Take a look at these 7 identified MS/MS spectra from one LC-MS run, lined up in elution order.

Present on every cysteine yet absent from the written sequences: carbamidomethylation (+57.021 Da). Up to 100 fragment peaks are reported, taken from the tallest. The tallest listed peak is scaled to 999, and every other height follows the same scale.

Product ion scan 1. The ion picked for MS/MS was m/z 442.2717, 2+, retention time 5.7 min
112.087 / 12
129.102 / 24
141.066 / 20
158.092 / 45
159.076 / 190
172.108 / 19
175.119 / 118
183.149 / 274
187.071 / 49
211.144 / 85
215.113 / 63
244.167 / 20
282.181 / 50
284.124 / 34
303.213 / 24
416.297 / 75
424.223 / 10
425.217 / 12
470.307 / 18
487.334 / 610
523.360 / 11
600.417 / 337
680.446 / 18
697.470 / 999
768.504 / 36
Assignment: DAPIALKR
Confidence: very high
Mods: none | Precursor mass error: +0.2 ppm | Explained intensity: 95% | Residues the ladder does not order: none
Fragment matches: 112.087 immonium R-NH3; 158.092 y1-NH3; 159.076 a2; 175.119 y1; 183.149 int(PI-CO); 187.071 b2; 211.144 int(PI); 282.181 int(API); 284.124 b3; 303.213 y2; 416.297 y3; 470.307 y4-NH3; 487.334 y4; 523.360 int(PIALK); 600.417 y5; 680.446 y6-NH3; 697.470 y6; 768.504 y7

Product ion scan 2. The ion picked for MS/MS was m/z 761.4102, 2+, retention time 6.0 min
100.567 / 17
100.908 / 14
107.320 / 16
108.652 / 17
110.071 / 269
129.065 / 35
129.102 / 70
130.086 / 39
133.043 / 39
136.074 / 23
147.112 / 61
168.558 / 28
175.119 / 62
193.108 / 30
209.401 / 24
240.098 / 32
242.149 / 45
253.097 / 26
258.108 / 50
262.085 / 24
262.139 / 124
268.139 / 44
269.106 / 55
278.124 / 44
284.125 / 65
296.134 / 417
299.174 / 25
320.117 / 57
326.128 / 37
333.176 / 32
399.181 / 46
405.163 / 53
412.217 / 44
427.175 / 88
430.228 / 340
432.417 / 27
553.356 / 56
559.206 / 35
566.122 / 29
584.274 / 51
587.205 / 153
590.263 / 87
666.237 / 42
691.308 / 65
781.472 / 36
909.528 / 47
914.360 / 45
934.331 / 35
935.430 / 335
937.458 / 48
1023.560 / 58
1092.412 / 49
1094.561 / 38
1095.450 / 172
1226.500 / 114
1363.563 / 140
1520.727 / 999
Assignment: EQIQNQLDHLKR
Confidence: high
Mods: none | Precursor mass error: -0.1 ppm | Explained intensity: 12% | Residues the ladder does not order: E1-Q2, I3-Q4, L7-D8, H9-K11
Fragment matches: 110.071 immonium H; 175.119 y1; 240.098 b2-H2O; 258.108 b2; 553.356 y4; 781.472 y6; 909.528 y7; 1023.560 y8

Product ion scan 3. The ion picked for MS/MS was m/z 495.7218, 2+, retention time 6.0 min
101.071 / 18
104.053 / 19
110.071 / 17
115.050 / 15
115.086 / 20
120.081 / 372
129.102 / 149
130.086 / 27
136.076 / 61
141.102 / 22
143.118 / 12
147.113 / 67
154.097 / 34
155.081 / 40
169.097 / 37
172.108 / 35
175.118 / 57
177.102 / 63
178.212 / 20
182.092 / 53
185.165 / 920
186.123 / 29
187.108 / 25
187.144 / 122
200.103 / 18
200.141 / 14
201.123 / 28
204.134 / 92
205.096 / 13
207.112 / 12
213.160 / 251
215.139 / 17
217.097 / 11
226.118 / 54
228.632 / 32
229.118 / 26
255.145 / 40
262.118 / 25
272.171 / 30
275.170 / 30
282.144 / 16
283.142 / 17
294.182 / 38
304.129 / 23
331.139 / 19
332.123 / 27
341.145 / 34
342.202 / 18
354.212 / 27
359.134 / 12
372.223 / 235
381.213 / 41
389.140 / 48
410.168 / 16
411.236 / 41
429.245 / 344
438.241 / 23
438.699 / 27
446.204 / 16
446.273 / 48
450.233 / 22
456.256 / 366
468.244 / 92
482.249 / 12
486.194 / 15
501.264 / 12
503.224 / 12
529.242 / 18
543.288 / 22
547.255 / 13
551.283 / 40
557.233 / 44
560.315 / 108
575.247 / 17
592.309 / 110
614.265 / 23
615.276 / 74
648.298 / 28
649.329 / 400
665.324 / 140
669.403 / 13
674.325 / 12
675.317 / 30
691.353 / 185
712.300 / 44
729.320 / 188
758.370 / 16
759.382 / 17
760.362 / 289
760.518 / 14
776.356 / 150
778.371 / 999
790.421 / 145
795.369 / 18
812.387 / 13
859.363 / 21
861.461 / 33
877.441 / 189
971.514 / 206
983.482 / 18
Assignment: GGFNM[+15.9949]SSFK
Confidence: high
Mods: oxidation on M5 | Precursor mass error: +1.4 ppm | Explained intensity: 17% | Residues the ladder does not order: none
Fragment matches: 104.053 immonium M; 115.050 b2; 120.081 immonium F; 129.102 y1-H2O; 130.086 y1-NH3; 147.113 y1; 262.118 b3; 294.182 y2; 359.134 b4-NH3; 381.213 y3; 438.699 y7(2+); 450.233 y4-H2O; 468.244 y4; 551.283 y5-CH4SO; 615.276 y5; 665.324 y6-CH4SO; 712.300 y6-NH3; 729.320 y6; 859.363 y7-NH3
Probable co-eluting peptide: LVEGYGPAGK/2 at m/z 495.77, with 204.134 y2; 213.160 b2; 275.170 y3; 342.202 b3; 372.223 y4; 429.245 y5; 592.309 y6; 649.329 y7; 778.371 y8; 877.441 y9

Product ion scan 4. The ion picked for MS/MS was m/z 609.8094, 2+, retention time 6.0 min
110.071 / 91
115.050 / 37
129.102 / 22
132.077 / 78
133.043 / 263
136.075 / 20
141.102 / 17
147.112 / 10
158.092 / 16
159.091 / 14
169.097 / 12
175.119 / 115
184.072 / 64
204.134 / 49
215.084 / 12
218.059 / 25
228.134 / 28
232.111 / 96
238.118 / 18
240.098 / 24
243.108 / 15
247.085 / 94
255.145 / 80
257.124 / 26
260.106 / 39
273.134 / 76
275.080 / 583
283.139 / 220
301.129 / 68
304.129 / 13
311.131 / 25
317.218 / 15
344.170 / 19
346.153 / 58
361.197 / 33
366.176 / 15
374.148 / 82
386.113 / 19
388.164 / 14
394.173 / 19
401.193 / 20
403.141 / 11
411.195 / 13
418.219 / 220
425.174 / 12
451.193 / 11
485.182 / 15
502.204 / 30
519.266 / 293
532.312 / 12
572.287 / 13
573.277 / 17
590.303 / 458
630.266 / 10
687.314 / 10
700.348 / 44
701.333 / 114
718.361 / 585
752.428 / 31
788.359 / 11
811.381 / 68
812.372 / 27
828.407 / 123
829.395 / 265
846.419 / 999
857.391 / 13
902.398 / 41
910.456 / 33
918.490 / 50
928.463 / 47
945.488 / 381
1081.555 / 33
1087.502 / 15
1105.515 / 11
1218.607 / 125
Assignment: HYGESITNIGK
Confidence: high
Mods: none | Precursor mass error: +0.2 ppm | Explained intensity: 9% | Residues the ladder does not order: G3-I6
Fragment matches: 110.071 immonium H; 129.102 y1-H2O; 136.075 immonium Y; 147.112 y1; 204.134 y2; 273.134 a2; 301.129 b2; 317.218 y3; 532.312 y5; 687.314 b6; 788.359 b7; 902.398 b8; 918.490 y9; 1081.555 y10; 1218.607 p

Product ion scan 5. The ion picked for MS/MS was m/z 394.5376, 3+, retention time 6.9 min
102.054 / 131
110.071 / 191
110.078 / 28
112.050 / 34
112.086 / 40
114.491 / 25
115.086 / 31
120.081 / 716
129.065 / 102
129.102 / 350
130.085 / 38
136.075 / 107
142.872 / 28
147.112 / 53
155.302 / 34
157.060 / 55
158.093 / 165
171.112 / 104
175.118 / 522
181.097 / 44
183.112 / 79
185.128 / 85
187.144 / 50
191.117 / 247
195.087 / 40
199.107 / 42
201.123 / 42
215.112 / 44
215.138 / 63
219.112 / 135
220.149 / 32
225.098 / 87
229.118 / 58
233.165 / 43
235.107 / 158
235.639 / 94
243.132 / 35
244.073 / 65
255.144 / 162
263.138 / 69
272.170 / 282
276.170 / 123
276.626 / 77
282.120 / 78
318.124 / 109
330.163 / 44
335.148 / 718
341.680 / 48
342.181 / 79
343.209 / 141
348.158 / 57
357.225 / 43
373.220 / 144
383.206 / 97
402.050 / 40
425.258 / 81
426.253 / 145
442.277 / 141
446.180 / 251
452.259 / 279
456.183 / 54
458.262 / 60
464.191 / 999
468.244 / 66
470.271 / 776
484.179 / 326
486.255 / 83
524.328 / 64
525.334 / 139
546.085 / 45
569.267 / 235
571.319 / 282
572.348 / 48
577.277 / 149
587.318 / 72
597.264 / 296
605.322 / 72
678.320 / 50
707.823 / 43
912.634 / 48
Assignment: FKVETLECR
Confidence: very high
Mods: only the fixed ones | Precursor mass error: -0.1 ppm | Explained intensity: 38% | Residues the ladder does not order: F1-K2, V3-E4
Fragment matches: 102.054 immonium E; 112.086 immonium R-NH3; 120.081 immonium F; 158.093 y1-NH3; 175.118 y1; 276.170 b2; 318.124 y2-NH3; 330.163 int(VET); 335.148 y2; 357.225 b3-H2O; 446.180 y3-H2O; 458.262 int(KVET); 464.191 y3; 577.277 y4; 587.318 b5-H2O; 605.322 b5; 678.320 y5

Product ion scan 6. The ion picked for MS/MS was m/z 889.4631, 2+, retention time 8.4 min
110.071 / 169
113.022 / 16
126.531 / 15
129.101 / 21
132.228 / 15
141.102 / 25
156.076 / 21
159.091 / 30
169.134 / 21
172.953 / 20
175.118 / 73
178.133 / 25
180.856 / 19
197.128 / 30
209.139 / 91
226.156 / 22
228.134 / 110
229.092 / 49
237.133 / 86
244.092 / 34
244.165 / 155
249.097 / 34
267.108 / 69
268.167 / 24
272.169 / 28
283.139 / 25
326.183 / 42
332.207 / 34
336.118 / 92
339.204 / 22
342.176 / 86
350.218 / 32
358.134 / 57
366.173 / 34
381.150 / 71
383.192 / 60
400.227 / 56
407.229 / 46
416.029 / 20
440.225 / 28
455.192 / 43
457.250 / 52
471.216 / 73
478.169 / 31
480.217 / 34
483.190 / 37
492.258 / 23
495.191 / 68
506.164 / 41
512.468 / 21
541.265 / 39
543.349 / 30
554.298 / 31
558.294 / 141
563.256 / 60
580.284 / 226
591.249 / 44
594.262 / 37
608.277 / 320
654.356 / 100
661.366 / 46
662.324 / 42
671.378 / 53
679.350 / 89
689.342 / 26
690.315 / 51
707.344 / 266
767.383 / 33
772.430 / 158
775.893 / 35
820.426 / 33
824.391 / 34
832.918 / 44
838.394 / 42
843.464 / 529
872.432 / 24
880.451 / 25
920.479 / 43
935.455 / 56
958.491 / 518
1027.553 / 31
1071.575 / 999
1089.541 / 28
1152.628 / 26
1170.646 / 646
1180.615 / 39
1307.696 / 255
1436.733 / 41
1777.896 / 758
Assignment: INNEHVIDATLTGGPAR
Confidence: very high
Mods: none | Precursor mass error: -0.1 ppm | Explained intensity: 74% | Residues the ladder does not order: G14-A16
Fragment matches: 110.071 immonium H; 175.118 y1; 209.139 int(HV-CO); 228.134 b2; 229.092 int(NN); 237.133 int(HV); 244.092 int(NE); 249.097 int(EH-H2O); 267.108 int(EH); 283.139 int(GGPA); 326.183 y3-NH3; 342.176 b3; 350.218 int(HVI); 358.134 int(NNE); 366.173 int(EHV); 381.150 int(NEH); 400.227 y4; 440.225 y5-NH3; 457.250 y5; 471.216 b4; 480.217 int(NEHV); 495.191 int(NNEH); 541.265 y6-NH3; 558.294 y6; 580.284 a5; 591.249 b5-NH3; 608.277 b5; 654.356 y13(2+); 671.378 y7; 679.350 a6; 689.342 b6-H2O; 690.315 b6-NH3; 707.344 b6; 767.383 y15-NH3(2+); 772.430 y8; 775.893 y15(2+); 820.426 b7; 832.918 y16(2+); 843.464 y9; 880.451 p-H2O(2+); 935.455 b8; 958.491 y10; 1071.575 y11; 1089.541 b10-H2O; 1152.628 y12-H2O; 1170.646 y12; 1307.696 y13; 1436.733 y14

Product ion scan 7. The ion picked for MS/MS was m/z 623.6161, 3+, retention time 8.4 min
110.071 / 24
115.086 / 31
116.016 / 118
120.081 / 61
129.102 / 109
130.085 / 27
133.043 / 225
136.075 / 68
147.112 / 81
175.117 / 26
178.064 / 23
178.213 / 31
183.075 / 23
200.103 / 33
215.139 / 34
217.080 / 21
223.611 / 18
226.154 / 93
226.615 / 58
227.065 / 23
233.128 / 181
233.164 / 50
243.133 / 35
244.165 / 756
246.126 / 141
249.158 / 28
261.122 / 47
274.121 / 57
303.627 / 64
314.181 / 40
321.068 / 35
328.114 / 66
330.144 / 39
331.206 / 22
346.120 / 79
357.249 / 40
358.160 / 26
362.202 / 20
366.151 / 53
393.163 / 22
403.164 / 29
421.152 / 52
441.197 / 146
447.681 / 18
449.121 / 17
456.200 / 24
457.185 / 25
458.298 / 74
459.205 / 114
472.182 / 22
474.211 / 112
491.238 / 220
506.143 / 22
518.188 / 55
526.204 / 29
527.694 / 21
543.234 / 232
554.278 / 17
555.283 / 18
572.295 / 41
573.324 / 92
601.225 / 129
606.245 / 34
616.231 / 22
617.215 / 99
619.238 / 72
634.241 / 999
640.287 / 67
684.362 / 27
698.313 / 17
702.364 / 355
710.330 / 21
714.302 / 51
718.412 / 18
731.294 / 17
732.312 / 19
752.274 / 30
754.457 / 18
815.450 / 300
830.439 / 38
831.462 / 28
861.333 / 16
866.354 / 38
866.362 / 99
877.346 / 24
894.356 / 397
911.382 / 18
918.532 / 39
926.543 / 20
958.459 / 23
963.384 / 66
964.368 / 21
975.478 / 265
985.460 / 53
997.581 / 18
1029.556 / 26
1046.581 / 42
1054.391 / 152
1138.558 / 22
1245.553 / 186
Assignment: KGQCCPYCIEDTIPK
Confidence: very high
Mods: only the fixed ones | Precursor mass error: -0.1 ppm | Explained intensity: 68% | Residues the ladder does not order: K1-Q3
Fragment matches: 129.102 y1-H2O; 130.085 y1-NH3; 133.043 immonium C(cam); 136.075 immonium Y; 147.112 y1; 215.139 int(TI); 217.080 int(DT); 226.154 y2-H2O; 233.128 int(PY-CO); 243.133 int(IE); 244.165 y2; 246.126 int(CI-CO); 261.122 int(PY); 274.121 int(CI); 314.181 b3; 321.068 int(CC); 346.120 int(GQC); 357.249 y3; 358.160 int(IED); 366.151 b6(2+); 403.164 int(CIE); 421.152 int(CPY); 447.681 b7(2+); 456.200 b4-H2O; 457.185 b4-NH3; 458.298 y4; 459.205 int(IEDT); 474.211 b4; 506.143 int(GQCC); 518.188 int(CIED); 527.694 b8(2+); 573.324 y5; 606.245 a5; 616.231 b5-H2O; 617.215 b5-NH3; 634.241 b5; 684.362 y6-H2O; 698.313 y11(2+); 702.364 y6; 731.294 b6; 815.450 y7; 866.362 a7; 894.356 b7; 958.459 y8-NH3; 975.478 y8; 1054.391 b8

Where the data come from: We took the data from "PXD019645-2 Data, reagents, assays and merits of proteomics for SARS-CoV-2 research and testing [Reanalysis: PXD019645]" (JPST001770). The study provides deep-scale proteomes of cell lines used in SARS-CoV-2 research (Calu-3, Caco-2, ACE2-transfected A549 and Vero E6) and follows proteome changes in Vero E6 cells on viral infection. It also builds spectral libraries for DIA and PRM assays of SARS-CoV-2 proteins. Digestion: trypsin. The data come from Orbitrap Fusion Lumos.